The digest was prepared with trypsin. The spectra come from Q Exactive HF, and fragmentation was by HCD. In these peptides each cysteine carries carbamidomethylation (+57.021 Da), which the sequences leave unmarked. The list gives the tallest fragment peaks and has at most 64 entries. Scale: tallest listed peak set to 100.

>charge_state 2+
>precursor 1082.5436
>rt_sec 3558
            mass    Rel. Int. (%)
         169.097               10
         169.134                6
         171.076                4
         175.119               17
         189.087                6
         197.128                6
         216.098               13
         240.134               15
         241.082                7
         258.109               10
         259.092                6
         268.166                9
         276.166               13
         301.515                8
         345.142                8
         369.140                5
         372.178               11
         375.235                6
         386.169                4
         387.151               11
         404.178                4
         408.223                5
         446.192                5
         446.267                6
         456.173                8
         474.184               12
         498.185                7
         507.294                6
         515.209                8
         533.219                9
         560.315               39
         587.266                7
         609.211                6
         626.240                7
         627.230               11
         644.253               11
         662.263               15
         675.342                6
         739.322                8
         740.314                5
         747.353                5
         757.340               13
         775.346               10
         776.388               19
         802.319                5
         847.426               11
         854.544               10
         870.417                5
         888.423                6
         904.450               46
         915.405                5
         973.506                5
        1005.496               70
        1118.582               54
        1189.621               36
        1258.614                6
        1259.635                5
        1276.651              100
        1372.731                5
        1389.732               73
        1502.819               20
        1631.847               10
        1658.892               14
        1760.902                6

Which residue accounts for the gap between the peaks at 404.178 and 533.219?
Gap of 129.041 observed, consistent with residue mass 129.043 for glutamate (E).

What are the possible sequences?
* STSQEEIISAITGATDNAVTR | confident, 99%

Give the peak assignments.
1276.651 y13, 1389.732 y14, 1005.496 y10, 1118.582 y11, 904.450 y9, 560.315 y5, 1189.621 y12, 1502.819 y15, 776.388 y7, 175.119 y1, 662.263 b6, 276.166 y2, 757.340 b7-18, 216.098 int SQ, 474.184 int SQEE, 847.426 y8, 387.151 b4-17, 372.178 int EEI, 644.253 b6-18, 258.109 b3-18, 775.346 b7, 1631.847 y16, 533.219 b5, 345.142 int SQE, 515.209 b5-18, 241.082 int EE-18, 675.342 y6, 259.092 int EE, 888.423 b8, 1760.902 y17, 189.087 b2, 375.235 y3, 747.353 a7, 870.417 b8-18, 446.192 int TSQE, 171.076 b2-18, 386.169 b4-18, 404.178 b4

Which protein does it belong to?
ATP-binding cassette domain-containing protein (OGH68_29065, A0ABY6IG06), residues 232 to 252.

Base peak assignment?
The peak at m/z 1276.651 belongs to y13, i.e. the last 13 residues (SAITGATDNAVTR), charge 1+.

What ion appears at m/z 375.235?
What appears at m/z 375.235 is y3, namely the last 3 residues (VTR), charge 1+.

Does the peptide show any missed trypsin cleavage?
There are none.